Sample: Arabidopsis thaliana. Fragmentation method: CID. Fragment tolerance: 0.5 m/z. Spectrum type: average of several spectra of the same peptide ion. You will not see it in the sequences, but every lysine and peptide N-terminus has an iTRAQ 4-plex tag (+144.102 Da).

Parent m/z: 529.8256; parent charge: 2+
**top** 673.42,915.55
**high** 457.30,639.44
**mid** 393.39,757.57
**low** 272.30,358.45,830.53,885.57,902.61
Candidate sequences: {"QIASLVQR": 0.90}
Modifications: only the fixed ones; Calculated mass: 1057.6366 Da; Explained intensity: 55%; Bonds covered: 2 of 7; Species: Arabidopsis thaliana
What each peak is:
673.42 → y6
457.30 → b3
639.44 → b5-H2O
358.45 → a2